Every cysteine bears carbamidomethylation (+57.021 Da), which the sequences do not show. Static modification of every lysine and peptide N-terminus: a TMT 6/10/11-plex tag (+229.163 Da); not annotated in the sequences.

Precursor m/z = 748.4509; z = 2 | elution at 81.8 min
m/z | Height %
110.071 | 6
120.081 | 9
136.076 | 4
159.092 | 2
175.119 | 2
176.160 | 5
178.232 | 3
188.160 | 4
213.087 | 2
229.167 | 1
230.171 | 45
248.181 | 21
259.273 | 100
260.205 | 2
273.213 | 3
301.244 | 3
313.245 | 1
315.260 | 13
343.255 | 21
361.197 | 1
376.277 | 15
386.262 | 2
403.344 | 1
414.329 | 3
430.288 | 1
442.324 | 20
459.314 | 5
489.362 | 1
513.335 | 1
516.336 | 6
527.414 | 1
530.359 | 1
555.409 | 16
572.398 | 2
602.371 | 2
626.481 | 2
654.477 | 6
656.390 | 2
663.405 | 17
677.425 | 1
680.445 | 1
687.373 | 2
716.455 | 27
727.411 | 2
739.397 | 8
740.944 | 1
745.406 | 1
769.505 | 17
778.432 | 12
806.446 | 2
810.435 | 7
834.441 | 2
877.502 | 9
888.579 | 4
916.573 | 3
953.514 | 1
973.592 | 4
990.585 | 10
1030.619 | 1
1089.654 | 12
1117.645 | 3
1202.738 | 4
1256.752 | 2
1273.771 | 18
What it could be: {"IVLVDFGM[Oxidation]K": "99%"}
Mods: oxidation on M8; Elemental formula: C64[13C]8H120N12[15N]2O17S; Source protein: Carbamoyl phosphate synthase pyrimidine-specific small chain (pyrAA, P25993); Protein positions: 172-180; Protein's organism: Bacillus subtilis; Measured neutral mass: 1494.887 Da
Fragment ions: immonium F = 120.081, intact tag = 230.171, a1 = 315.260, b1 = 343.255, y1 = 376.277, a2 = 414.329, b2 = 442.324, y2-CH4SO = 459.314, y3-CH4SO = 516.336, a3 = 527.414, b3 = 555.409, a4 = 626.481, b4 = 654.477, y4-CH4SO = 663.405, p-CH4SO^2+ = 716.455, y4 = 727.411, b5 = 769.505, y5-CH4SO = 778.432, y6-CH4SO = 877.502, a6 = 888.579, b6 = 916.573, b7 = 973.592, y7-CH4SO = 990.585, y8-CH4SO = 1089.654

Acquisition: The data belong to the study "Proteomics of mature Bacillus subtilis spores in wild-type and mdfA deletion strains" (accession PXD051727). The sample was sourced from Bacillus subtilis PY79. Experimental condition: strain: PY79; material: mature spores; extract: high pH reversed-phase peptide fraction; fraction: 7. The proteins underwent trypsin digestion. Instrument | Orbitrap Fusion.